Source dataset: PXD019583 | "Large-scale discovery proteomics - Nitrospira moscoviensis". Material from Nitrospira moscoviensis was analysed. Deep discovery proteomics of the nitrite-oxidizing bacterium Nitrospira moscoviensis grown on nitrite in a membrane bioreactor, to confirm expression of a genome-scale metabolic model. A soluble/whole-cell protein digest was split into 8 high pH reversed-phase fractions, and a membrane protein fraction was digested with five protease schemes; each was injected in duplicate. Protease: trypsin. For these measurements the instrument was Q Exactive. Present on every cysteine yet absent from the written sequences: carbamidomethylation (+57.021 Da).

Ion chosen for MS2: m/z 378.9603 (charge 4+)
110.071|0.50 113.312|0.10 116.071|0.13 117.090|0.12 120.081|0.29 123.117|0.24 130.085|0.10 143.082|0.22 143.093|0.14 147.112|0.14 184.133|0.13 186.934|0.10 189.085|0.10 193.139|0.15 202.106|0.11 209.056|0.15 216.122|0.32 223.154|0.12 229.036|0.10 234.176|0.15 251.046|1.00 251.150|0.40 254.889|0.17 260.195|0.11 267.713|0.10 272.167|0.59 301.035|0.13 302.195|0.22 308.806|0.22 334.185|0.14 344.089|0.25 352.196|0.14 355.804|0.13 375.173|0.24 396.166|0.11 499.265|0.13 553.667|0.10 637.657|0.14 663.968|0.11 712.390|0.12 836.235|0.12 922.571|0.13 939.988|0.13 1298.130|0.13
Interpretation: IHTFLSTSDIHLK selected as M+1, 90%
Modified residues: none
Molecular formula: C69H110N18O20
Theoretical neutral mass: 1510.8144 Da
Share of listed intensity explained: 26%
Cleavages seen: 6 of 12
Neutral mass: 1511.812 Da (M+1 peak)
Assignments:
110.071|0.50(imm(H)) 113.312|0.10(n/a) 116.071|0.13(n/a) 117.090|0.12(n/a) 120.081|0.29(imm(F)) 123.117|0.24(n/a) 130.085|0.10(y1-17) 143.082|0.22(n/a) 143.093|0.14(n/a) 147.112|0.14(y1) 184.133|0.13(n/a) 186.934|0.10(n/a) 189.085|0.10(n/a) 193.139|0.15(n/a) 202.106|0.11(n/a) 209.056|0.15(n/a) 216.122|0.32(n/a) 223.154|0.12(a2) 229.036|0.10(n/a) 234.176|0.15(n/a) 251.046|1.00(n/a) 251.150|0.40(b2) 254.889|0.17(n/a) 260.195|0.11(y2) 267.713|0.10(n/a) 272.167|0.59(n/a) 301.035|0.13(n/a) 302.195|0.22(n/a) 308.806|0.22(n/a) 334.185|0.14(b3-18) 344.089|0.25(n/a) 352.196|0.14(b3) 355.804|0.13(n/a) 375.173|0.24(n/a) 396.166|0.11(n/a) 499.265|0.13(b4) 553.667|0.10(n/a) 637.657|0.14(n/a) 663.968|0.11(n/a) 712.390|0.12(y6) 836.235|0.12(n/a) 922.571|0.13(n/a) 939.988|0.13(n/a) 1298.130|0.13(n/a)